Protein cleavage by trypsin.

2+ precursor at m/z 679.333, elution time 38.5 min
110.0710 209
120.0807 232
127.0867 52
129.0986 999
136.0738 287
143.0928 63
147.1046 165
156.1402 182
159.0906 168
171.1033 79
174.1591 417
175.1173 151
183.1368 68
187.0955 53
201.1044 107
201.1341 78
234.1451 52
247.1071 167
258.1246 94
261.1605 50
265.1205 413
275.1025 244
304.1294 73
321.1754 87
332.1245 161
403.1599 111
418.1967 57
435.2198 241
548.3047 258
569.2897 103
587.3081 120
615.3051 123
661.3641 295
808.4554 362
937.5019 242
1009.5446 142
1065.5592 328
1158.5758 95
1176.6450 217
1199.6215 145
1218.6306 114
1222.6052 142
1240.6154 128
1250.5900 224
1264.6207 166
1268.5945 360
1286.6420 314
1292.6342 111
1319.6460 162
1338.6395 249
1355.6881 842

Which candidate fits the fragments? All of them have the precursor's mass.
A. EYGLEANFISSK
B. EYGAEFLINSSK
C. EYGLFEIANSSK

B.

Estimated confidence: confident
Peak identities: 234.1451 y2 | 321.1754 y3 | 435.2198 y4 | 548.3047 y5 | 808.4554 y7 | 937.5019 y8 | 1065.5592 y10 | 418.1967 y4-NH3 | 275.1025 b2-H2O | 332.1245 b3-H2O | 403.1599 b4-H2O | 265.1205 a2 | 120.0807 imm(F) | 136.0738 imm(Y)